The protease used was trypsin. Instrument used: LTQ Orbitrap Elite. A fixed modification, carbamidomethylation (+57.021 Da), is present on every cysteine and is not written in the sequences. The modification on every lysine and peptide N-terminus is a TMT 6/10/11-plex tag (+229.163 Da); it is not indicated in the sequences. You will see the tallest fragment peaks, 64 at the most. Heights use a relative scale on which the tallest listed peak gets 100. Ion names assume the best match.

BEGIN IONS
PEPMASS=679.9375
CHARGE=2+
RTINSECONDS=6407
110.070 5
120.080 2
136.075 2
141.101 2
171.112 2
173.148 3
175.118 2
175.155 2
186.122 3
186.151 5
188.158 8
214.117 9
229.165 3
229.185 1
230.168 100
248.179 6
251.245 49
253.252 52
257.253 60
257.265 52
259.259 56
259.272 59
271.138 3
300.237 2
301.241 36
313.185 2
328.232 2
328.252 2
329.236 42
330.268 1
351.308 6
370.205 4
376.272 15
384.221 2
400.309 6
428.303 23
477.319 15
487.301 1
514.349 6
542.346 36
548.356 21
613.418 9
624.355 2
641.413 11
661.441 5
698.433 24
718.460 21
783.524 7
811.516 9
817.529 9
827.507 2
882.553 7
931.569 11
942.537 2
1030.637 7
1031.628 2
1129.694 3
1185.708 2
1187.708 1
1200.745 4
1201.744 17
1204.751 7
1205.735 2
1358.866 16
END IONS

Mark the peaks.
230.168 -> whole tag; 271.138 -> int. NVG; 301.241 -> a1; 313.185 -> int. VNV; 329.236 -> b1; 370.205 -> int. VNVG; 376.272 -> y1; 384.221 -> int. NVGI; 400.309 -> a2; 428.303 -> b2; 477.319 -> y2; 514.349 -> a3; 542.346 -> b3; 548.356 -> y3; 613.418 -> a4; 641.413 -> b4; 661.441 -> y4; 698.433 -> b5; 718.460 -> y5; 783.524 -> a6; 811.516 -> b6; 817.529 -> y6; 882.553 -> b7; 931.569 -> y7; 1030.637 -> y8; 1358.866 -> parent

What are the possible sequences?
{"VVNVGIATK": "very strong, 99%"}

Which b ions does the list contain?
b1, b2, b3, b4, b5, b6 and b7.

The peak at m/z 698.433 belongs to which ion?
The peak at m/z 698.433 belongs to b5, i.e. the first 5 residues (VVNVG), charge 1+.

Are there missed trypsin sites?
No missed cleavages.

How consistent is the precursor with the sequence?
With a calculated m/z of 679.9422, the error comes to -6.9 ppm.